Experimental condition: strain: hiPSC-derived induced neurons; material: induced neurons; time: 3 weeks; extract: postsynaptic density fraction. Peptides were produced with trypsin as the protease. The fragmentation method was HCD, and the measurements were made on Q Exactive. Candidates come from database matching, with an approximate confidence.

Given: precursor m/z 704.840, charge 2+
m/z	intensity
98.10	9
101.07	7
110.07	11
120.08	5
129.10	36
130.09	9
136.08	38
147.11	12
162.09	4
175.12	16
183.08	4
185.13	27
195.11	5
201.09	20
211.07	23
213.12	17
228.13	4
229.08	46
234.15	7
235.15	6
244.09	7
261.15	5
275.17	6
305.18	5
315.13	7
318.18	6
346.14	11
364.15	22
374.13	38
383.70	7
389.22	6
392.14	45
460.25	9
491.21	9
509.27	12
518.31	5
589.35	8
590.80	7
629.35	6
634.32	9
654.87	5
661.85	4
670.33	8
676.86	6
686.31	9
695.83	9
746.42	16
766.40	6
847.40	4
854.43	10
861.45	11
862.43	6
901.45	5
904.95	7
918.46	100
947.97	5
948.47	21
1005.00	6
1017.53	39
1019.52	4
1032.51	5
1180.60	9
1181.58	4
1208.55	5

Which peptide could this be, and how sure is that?
[Delta:H(2)C(2)]-DSYVGDEARSKR (90%)

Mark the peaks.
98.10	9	n/a
101.07	7	n/a
110.07	11	n/a
120.08	5	n/a
129.10	36	n/a
130.09	9	n/a
136.08	38	imm. Y
147.11	12	n/a
162.09	4	n/a
175.12	16	y1
183.08	4	n/a
185.13	27	n/a
195.11	5	n/a
201.09	20	a2
211.07	23	b2-18
213.12	17	n/a
228.13	4	n/a
229.08	46	b2
234.15	7	n/a
235.15	6	n/a
244.09	7	n/a
261.15	5	n/a
275.17	6	n/a
305.18	5	n/a
315.13	7	n/a
318.18	6	n/a
346.14	11	n/a
364.15	22	a3
374.13	38	b3-18
383.70	7	n/a
389.22	6	n/a
392.14	45	b3
460.25	9	n/a
491.21	9	b4
509.27	12	y9^2
518.31	5	n/a
589.35	8	n/a
590.80	7	y10^2
629.35	6	n/a
634.32	9	y11^2
654.87	5	n/a
661.85	4	n/a
670.33	8	n/a
676.86	6	n/a
686.31	9	n/a
695.83	9	precursor-18^2
746.42	16	y6
766.40	6	n/a
847.40	4	n/a
854.43	10	n/a
861.45	11	y7
862.43	6	n/a
901.45	5	y8-17
904.95	7	n/a
918.46	100	y8
947.97	5	n/a
948.47	21	n/a
1005.00	6	n/a
1017.53	39	y9
1019.52	4	n/a
1032.51	5	n/a
1180.60	9	y10
1181.58	4	n/a
1208.55	5	n/a